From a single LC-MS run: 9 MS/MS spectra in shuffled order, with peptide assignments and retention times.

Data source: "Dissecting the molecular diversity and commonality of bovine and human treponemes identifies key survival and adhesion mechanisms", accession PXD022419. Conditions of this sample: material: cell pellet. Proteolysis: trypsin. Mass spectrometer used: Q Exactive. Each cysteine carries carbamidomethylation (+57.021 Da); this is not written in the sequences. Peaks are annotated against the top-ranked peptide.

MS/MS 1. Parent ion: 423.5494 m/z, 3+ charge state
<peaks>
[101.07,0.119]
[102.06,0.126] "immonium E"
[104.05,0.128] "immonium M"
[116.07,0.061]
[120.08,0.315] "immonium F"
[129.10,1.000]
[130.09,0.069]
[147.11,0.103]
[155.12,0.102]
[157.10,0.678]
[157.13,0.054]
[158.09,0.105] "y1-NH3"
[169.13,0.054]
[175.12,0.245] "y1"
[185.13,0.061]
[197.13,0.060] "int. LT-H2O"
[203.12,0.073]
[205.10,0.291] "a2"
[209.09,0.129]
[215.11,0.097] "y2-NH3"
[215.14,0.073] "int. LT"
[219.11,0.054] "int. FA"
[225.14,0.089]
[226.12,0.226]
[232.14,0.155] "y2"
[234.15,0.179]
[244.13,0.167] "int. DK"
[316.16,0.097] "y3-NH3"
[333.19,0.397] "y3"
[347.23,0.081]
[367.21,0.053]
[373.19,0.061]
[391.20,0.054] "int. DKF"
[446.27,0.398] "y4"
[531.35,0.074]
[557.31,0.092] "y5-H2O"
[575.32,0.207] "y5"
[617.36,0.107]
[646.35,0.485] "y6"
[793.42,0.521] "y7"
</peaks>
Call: TMDKFAELTGR
Confidence: very strong
Lower-ranked matches: none close
RT: 39.7 min

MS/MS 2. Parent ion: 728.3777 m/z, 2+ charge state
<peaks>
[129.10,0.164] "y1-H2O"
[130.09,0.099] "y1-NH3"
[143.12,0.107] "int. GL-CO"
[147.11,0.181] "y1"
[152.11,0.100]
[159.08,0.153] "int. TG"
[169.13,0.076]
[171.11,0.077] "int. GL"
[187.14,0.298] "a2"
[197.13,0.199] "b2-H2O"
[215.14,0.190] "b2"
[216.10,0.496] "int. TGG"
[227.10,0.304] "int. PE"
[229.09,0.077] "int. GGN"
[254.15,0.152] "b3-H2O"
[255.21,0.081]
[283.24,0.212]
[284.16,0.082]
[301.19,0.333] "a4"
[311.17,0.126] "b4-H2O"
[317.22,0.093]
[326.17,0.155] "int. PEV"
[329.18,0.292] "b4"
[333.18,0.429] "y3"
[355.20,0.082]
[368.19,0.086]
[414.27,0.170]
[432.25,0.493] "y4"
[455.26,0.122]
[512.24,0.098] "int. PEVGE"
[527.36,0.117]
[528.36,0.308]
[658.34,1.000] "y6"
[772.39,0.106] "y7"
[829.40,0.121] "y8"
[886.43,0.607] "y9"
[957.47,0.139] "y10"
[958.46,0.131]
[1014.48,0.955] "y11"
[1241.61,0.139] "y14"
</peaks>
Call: LTGGLGAGGNPEVGEK
Confidence: very strong
Lower-ranked matches: none close
RT: 33.5 min

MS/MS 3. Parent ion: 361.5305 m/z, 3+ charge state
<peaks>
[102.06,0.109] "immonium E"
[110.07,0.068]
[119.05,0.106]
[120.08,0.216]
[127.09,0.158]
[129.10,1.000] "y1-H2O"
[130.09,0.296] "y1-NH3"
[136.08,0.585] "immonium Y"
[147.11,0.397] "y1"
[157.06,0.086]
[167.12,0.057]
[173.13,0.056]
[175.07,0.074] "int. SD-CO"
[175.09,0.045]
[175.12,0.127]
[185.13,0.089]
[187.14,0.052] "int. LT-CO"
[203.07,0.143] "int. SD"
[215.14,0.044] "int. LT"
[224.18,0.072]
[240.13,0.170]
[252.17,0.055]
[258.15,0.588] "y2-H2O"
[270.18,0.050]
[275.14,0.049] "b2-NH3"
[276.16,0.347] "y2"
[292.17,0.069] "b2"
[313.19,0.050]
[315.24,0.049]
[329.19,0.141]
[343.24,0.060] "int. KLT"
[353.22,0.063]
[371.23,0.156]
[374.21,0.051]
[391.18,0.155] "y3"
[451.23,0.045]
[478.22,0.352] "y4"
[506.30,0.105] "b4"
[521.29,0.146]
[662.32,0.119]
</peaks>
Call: YKLTVSDEK
Confidence: very strong
Lower-ranked matches: none close
RT: 25.2 min

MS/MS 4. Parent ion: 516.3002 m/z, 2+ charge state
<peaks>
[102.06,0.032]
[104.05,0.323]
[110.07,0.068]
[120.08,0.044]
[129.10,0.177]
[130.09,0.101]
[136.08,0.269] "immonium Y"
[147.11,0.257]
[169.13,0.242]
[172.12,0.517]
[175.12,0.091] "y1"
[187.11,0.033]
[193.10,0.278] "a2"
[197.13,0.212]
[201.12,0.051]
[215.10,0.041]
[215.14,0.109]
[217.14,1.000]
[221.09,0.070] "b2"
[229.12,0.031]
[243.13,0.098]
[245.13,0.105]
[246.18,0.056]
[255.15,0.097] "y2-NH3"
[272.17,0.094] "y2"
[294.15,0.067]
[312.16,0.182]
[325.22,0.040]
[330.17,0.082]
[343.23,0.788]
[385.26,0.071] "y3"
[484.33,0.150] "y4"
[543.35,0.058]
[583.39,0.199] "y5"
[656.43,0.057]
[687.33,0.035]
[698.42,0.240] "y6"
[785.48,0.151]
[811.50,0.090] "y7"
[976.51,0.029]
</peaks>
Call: GYIDVVLPR
Confidence: very strong
Lower-ranked matches: none close
Likely co-fragmented peptide: MIEISIPVK (2+), giving y1 147.11, b2 245.13, y2 246.18, y3 343.23, y5 543.35, y6 656.43, y7 785.48
RT: 54.8 min

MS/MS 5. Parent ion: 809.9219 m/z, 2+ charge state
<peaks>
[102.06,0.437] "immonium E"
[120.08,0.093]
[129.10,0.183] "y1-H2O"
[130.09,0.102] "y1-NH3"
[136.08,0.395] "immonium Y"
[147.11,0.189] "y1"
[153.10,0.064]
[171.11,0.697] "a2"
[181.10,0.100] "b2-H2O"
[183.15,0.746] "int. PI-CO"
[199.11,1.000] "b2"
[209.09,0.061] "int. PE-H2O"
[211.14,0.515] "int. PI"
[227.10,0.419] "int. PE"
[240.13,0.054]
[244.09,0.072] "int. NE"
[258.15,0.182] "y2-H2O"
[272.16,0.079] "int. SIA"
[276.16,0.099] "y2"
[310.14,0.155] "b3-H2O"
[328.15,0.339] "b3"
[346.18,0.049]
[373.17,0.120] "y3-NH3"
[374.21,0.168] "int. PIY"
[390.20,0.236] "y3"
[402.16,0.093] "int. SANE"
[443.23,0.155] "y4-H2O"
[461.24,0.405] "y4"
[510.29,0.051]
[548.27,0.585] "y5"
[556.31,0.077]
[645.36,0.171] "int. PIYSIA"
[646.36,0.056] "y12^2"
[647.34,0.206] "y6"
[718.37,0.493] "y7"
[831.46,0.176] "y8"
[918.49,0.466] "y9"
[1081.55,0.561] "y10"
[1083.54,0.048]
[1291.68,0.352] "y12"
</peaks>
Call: TPEPIYSIAVSANEK
Confidence: very strong
Lower-ranked matches: none close
RT: 50.5 min

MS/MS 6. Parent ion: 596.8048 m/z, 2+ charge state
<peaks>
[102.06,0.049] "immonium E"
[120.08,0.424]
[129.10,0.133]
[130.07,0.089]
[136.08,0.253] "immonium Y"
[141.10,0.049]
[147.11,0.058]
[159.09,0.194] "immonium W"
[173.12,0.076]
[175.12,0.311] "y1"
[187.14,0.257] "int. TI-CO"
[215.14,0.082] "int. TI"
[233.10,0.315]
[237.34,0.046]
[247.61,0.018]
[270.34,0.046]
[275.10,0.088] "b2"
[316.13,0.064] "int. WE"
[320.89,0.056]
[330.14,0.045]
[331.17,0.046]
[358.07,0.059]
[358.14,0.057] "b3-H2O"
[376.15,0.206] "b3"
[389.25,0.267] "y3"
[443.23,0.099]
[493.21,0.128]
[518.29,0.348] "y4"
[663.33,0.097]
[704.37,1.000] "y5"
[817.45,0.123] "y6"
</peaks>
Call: [Gln->pyro-Glu]-QYTIWETLR
Confidence: very strong
Lower-ranked matches: none close
RT: 75.1 min

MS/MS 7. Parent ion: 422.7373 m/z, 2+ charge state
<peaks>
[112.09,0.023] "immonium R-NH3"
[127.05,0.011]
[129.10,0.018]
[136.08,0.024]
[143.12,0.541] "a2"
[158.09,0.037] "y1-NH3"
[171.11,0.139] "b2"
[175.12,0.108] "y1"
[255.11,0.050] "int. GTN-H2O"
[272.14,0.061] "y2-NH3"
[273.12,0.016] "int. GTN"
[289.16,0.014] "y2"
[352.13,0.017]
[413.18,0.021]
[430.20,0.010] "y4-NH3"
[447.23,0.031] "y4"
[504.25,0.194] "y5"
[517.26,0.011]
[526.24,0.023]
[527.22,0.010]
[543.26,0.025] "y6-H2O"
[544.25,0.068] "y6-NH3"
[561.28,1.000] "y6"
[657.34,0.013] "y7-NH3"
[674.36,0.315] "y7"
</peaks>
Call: GIIGGGTNR
Confidence: very strong
Lower-ranked matches: none close
RT: 22.9 min

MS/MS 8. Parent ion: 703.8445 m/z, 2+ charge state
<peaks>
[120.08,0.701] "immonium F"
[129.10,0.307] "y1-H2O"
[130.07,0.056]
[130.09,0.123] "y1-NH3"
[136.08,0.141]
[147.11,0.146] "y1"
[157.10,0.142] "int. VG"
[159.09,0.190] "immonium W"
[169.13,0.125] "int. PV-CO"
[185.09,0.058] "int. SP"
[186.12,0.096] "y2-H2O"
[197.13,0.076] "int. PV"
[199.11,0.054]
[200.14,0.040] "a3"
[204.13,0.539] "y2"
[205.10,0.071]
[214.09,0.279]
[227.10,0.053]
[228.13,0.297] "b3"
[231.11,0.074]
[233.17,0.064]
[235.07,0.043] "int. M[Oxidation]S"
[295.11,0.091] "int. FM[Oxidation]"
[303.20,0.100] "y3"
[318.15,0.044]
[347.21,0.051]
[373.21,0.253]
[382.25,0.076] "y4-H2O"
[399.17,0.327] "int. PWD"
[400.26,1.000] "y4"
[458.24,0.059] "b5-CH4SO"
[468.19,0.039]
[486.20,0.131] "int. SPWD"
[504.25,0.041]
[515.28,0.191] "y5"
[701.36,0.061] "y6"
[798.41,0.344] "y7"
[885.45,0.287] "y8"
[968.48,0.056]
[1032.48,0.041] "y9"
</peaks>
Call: GGLFM[Oxidation]SPWDPVGK
Confidence: very strong
Lower-ranked matches: none close
RT: 63.2 min

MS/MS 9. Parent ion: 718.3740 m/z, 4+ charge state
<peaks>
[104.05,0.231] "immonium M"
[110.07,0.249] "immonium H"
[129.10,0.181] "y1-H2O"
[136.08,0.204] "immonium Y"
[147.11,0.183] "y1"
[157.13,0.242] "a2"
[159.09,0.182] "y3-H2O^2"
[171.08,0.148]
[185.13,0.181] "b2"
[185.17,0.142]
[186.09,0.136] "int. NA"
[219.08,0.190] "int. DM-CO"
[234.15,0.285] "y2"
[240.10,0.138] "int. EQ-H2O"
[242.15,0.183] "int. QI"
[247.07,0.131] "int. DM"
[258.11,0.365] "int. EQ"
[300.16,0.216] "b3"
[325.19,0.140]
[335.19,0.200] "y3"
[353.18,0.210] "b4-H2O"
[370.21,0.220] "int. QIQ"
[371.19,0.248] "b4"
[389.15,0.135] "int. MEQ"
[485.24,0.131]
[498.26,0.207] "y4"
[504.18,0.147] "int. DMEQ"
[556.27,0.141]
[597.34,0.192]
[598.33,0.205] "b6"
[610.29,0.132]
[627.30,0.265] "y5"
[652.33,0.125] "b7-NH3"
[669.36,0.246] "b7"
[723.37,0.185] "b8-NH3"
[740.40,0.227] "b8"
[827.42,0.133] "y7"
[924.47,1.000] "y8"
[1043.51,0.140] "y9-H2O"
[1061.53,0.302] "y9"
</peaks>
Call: IADALNAALVDMEQIQIHPTVEYTSK
Confidence: very strong
Lower-ranked matches: none close
RT: 72.5 min